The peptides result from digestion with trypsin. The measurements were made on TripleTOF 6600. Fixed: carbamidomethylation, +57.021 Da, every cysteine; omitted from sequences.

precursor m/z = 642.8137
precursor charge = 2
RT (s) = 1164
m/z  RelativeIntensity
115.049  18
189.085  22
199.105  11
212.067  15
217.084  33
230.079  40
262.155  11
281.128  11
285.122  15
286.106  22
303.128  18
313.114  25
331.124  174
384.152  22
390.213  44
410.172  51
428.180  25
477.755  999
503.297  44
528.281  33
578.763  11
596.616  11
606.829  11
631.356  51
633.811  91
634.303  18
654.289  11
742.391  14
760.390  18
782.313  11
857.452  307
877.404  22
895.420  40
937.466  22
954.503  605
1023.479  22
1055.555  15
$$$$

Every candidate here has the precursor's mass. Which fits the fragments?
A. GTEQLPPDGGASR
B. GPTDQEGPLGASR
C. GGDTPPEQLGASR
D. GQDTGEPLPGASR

C, GGDTPPEQLGASR. How many b and y ions match? 4 for A, 5 for B, 16 for C and 4 for D.

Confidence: very high, 99%
Assignments: y2 = 262.155, y4 = 390.213, y5 = 503.297, y6 = 631.356, y7 = 760.390, y8 = 857.452, y9 = 954.503, y9++ = 477.755, y10 = 1055.555, y10++ = 528.281, b2 = 115.049, b3 = 230.079, b4 = 331.124, b5 = 428.180, b9 = 895.420, b11 = 1023.479, y7-H2O = 742.391, b3-H2O = 212.067, b4-H2O = 313.114, b5-H2O = 410.172, b9-H2O = 877.404, precursor-H2O++ = 633.811, precursor-NH3++ = 634.303, internal-DT = 217.084